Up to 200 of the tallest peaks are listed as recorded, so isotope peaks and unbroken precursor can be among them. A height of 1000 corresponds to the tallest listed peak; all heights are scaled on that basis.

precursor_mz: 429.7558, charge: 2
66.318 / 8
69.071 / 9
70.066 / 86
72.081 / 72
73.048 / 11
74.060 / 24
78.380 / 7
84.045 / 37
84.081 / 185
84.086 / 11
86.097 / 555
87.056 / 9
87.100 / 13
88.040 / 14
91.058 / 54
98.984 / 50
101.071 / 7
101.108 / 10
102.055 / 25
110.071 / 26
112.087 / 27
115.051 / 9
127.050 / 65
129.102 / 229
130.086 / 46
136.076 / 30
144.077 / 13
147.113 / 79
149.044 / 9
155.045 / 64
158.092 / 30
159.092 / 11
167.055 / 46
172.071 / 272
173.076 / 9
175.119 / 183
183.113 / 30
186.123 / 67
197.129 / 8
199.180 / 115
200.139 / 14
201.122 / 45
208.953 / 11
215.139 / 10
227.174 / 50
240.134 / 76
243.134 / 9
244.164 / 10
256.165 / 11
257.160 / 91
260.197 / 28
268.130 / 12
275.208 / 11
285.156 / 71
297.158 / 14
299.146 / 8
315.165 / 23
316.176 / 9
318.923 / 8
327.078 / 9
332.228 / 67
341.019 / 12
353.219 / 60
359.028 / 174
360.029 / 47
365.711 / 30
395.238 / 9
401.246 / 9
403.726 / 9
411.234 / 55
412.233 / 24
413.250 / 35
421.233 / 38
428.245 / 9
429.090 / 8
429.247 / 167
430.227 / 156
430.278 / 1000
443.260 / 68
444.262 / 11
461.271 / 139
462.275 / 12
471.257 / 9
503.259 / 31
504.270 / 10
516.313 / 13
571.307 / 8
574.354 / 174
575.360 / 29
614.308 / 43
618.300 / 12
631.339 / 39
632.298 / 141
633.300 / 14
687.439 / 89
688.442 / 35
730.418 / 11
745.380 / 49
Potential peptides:
1) GNLLEGKK (99%)
Elemental formula: C37H67N11O12
Calculated monoisotopic mass: 857.4971 Da
Explained intensity: 45%
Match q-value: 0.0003
Protein match: 26S proteasome regulatory subunit RPN2 (RPN2, P32565)
Residues: 377-384
Species: Saccharomyces cerevisiae
Measured neutral mass: 857.497 Da
Fragment matches: 84.045 imm. E-H2O; 84.081 imm. K-NH3; 86.097 imm. L/I; 87.056 imm. N; 87.100 imm. L/I 13C; 101.108 imm. K; 102.055 imm. E; 129.102 y1-H2O+; 130.086 y1-NH3+; 144.077 a2+; 147.113 y1+; 155.045 b2-NH3+; 172.071 b2+; 173.076 b2+ 13C; 186.123 GK internal; 199.180 LL-CO internal; 215.139 LE-CO internal; 227.174 LL internal; 243.134 LE internal; 257.160 a3+; 268.130 b3-NH3+; 275.208 y2+; 285.156 b3+; 297.158 EGK-H2O internal; 315.165 EGK internal; 332.228 y3+; 401.246 y7++; 443.260 y4-H2O+; 444.262 y4-H2O+ 13C; 461.271 y4+; 462.275 y4+ 13C; 574.354 y5+; 575.360 y5+ 13C; 687.439 y6+; 688.442 y6+ 13C

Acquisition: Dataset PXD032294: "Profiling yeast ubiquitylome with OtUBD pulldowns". The sample comes from Saccharomyces cerevisiae. The sample: material: whole cell lysate, affinity pulldown eluate; medium: YPD; time: mid-exponential phase. Protein digestion was performed with trypsin. Source instrument: Q Exactive.